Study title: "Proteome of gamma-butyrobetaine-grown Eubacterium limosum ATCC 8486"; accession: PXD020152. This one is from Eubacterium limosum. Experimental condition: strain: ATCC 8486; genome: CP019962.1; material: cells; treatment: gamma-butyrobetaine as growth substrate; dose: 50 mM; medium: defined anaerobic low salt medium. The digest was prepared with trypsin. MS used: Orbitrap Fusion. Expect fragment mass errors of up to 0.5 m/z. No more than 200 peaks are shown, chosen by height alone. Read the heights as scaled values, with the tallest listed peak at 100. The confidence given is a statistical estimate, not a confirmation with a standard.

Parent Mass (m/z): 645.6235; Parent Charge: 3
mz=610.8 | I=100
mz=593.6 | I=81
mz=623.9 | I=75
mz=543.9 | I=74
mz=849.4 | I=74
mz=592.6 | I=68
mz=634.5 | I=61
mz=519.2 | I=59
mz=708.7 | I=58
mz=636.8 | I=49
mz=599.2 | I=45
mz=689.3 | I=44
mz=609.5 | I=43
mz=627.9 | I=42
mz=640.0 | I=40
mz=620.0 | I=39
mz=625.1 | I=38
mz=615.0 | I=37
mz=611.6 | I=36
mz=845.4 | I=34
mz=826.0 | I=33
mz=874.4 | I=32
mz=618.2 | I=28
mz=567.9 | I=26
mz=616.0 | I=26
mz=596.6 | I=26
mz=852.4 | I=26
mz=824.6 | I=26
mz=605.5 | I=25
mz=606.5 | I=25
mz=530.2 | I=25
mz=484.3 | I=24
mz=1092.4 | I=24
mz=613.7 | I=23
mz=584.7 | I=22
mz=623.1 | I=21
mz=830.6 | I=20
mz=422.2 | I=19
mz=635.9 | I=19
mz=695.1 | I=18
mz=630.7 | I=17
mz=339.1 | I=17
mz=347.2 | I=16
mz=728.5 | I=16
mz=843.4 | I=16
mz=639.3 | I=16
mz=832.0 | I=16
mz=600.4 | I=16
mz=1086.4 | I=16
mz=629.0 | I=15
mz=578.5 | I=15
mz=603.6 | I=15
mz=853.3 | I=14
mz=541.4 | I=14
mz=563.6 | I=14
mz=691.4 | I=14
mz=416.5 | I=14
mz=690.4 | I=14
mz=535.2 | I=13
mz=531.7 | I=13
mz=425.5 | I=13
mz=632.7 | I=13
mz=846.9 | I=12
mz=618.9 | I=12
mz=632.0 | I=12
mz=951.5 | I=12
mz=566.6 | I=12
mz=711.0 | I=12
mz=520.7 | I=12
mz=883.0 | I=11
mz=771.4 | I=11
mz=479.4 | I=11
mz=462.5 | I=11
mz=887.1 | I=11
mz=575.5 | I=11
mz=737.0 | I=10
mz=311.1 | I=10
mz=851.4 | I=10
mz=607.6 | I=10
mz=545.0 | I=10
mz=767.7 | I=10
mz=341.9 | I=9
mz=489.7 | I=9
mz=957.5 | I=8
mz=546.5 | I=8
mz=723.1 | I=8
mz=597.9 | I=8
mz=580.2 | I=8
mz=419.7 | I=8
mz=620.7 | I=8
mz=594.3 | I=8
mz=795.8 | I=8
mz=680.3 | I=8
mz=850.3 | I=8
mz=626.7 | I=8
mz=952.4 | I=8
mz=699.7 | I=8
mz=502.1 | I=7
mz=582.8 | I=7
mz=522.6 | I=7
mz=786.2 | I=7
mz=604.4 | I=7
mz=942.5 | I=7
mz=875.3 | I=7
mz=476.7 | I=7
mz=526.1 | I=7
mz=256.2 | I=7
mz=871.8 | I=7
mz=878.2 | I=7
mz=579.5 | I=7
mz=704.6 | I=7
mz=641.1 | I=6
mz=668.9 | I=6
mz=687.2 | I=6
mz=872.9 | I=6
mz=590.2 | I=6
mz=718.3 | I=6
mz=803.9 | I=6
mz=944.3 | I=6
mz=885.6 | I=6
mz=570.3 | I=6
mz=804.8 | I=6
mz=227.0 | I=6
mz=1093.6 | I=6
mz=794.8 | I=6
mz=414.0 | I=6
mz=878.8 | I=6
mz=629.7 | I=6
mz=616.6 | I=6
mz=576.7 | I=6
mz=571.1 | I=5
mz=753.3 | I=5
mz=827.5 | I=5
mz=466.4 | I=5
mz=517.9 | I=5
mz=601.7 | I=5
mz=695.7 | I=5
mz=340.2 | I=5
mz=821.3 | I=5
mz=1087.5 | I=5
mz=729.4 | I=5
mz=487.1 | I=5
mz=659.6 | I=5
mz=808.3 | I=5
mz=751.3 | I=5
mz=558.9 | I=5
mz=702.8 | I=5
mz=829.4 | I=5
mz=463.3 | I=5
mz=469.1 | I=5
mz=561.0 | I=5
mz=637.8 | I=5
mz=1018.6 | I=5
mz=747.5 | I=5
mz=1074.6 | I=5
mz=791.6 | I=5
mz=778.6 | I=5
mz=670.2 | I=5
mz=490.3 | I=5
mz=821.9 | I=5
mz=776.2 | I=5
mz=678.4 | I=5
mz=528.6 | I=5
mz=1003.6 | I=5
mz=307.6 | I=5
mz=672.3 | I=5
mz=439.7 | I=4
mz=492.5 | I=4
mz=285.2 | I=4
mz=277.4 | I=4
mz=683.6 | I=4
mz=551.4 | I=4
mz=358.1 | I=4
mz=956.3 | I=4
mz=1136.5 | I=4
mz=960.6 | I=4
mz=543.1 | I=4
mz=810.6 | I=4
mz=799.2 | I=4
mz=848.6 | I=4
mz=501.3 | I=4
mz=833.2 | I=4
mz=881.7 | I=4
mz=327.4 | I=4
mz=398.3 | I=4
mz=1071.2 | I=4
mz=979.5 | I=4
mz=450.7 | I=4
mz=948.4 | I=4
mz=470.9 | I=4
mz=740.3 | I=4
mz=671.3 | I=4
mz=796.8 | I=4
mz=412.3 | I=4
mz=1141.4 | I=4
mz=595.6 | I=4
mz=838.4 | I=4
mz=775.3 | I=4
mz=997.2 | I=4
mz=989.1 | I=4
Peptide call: FKAHDEN(+0.98)NEC(+57.02)GIGDTVK (0.95)
PTMs: deamidation on N7 and carbamidomethylation on C10
Calculated monoisotopic mass: 1933.8476 Da
Precursor mass error: +0.5 ppm
Matched intensity: 24%
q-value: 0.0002
Residues whose order the peaks leave open: F1-K2, A3-H4, E6-N7, G11-I12, G13-T15, V16-K17
Peak labels:
519.2,y5
689.3,y7 +GI
849.4,y8 +C(+57.02)
425.5,y8++
489.7,y9++ +E
1092.4,y10 +N
830.6,y15++
484.3,b4
599.2,b5 +D
843.4,b7 +EN(+0.98)
422.2,b7++
479.4,b8++ +N
1086.4,b9 +E
543.9,b9++
623.9,b10++ +C(+57.02)
708.7,b12++ +GI
845.4,b15++ +GDT
347.2,y3 or b3
600.4,b5 iso1
690.4,y7 iso1
850.3,y8 iso1
1087.5,b9 iso1
1093.6,y10 iso1